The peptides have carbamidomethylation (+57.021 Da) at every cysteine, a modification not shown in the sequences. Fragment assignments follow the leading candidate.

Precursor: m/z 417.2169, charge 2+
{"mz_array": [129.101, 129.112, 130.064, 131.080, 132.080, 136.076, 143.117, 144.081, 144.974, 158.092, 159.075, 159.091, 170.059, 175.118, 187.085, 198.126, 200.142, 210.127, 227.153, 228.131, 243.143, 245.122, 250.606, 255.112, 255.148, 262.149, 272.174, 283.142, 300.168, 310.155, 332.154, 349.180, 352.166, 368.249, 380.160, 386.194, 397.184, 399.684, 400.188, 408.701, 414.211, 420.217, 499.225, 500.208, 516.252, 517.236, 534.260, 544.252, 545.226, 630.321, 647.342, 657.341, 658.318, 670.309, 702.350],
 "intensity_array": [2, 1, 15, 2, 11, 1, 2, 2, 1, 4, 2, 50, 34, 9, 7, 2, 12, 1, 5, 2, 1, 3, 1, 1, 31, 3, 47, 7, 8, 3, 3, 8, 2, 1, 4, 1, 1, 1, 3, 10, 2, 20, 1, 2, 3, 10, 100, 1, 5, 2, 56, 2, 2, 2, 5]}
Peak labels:
175.12 → y1
262.15 → y2
349.18 → y3
420.22 → y4
534.26 → y5
647.34 → y6
300.17 → b2
414.21 → b3
158.09 → y1-NH3
245.12 → y2-NH3
332.15 → y3-NH3
516.25 → y5-H2O
517.24 → y5-NH3
630.32 → y6-NH3
397.18 → b3-NH3
272.17 → a2
408.70 → precursor-NH3^2+
131.08 → AS-CO internal
159.08 → AS internal
228.13 → LN internal
129.11 → R immonium
159.09 → W immonium
Rank 1: WLNASSR (secure)
Mods: none; Elemental formula: C36H56N12O11; Share of listed intensity explained: 67%; Cleavages seen: 6 of 6; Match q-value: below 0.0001; Protein match: Paired amphipathic helix protein sin-3 (sin-3, A5JYW9); Species: Caenorhabditis elegans; Precursor neutral mass: 832.419 Da; Order taken from the database: none

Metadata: The sample was prepared from Caenorhabditis elegans. Sample conditions: material: embryos; treatment: heat stress (26 °C); extract: GFP-Trap immunoprecipitation. The peptides come from proteins digested with trypsin. Tandem mass spectra were obtained on Orbitrap Exploris 480 by means of HCD fragmentation.